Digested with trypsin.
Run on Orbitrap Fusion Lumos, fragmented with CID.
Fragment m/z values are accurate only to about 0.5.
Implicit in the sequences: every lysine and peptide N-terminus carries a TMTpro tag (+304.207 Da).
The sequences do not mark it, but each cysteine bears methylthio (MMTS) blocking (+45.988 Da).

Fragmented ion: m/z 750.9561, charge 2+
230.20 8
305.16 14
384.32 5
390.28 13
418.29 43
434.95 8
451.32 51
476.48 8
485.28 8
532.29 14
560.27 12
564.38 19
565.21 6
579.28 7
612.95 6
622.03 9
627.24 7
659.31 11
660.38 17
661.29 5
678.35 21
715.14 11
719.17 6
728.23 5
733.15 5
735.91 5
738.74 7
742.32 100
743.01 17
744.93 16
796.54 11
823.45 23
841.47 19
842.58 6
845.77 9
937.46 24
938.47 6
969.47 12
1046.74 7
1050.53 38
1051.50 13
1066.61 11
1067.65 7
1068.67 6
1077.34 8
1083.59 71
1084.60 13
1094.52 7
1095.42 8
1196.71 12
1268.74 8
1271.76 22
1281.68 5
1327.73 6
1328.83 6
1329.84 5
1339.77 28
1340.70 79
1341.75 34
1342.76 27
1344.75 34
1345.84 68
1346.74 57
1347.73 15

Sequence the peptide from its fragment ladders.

The precursor ion (m/z 750.9561, charge 2+) has a neutral mass of 1499.898 Da.

y ions read from the C-terminal end; the starting point is water plus a proton (19.018):
y1 451.32: +432.30 = K(+304.21)
y2 564.38: +113.06 = L/I
y3 678.35: +113.97 = N
y4 841.47: +163.12 = Y
y5 969.47: +128.00 = Q
y6 1083.59: +114.12 = N
What remains between the final y ion and the whole peptide (MH+)? 417.31 = L/I with the terminal +304.21

b ions, from the N-terminus, starting at a proton (1.007):
b1 418.29: +417.28 = L/I with the terminal +304.21
b2 532.29: +114.00 = N
b3 660.38: +128.09 = Q
b4 823.45: +163.07 = Y
b5 937.46: +114.01 = N
b6 1050.53: +113.07 = L/I
From the final b ion to the full peptide (MH+, water subtracted): 432.36 = K(+304.21)

The matching peptide is INQYNLK; 1499.896 Da is its calculated mass. The mass differences alone cannot distinguish L from I.

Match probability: 99%
Fragment annotation:
451.32	y1
564.38	y2
678.35	y3
841.47	y4
969.47	y5
485.28	y5++
1083.59	y6
418.29	b1
532.29	b2
660.38	b3
823.45	b4
937.46	b5
1050.53	b6
1066.61	y6-NH3
390.28	a1
742.32	parent-H2O++
565.21	y2 13C
661.29	b3 13C
842.58	y4 13C
938.47	b5 13C
1051.50	b6 13C
1067.65	y6-NH3 13C
1084.60	y6 13C